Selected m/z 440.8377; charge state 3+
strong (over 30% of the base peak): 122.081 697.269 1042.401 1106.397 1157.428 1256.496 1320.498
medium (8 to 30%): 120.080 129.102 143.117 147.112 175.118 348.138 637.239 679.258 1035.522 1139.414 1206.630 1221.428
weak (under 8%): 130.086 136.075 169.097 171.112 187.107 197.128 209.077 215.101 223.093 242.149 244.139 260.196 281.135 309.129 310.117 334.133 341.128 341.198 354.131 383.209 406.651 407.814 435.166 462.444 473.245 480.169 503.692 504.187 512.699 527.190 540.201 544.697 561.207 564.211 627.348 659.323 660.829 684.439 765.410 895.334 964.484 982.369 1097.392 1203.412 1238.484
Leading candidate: VDFM(+15.99)DWGPGSR with a calcium ion in place of two protons (+37.947 Da); the site is not settled
Confidence: 90%
Peak labels: 175.118 y1, 473.245 y5, 659.323 y6, 406.651 y7^2+, 480.169 y8^2+, 1106.397 y9, 1221.428 y10, 407.814 y10^3+, 215.101 b2, 244.139 y2-H2O, 895.334 y8-CH4SO, 1042.401 y9-CH4SO, 544.697 y9-H2O^2+, 1157.428 y10-CH4SO, 1203.412 y10-H2O, 187.107 a2, 1320.498 parent, 120.080 imm. F

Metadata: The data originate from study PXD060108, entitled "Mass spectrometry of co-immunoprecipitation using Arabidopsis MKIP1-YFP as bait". Material from Arabidopsis thaliana was analysed. The proteins had been digested by trypsin. Mass spectrometer: Q Exactive. The software merged each recognised isotope cluster into one peak at charge 1.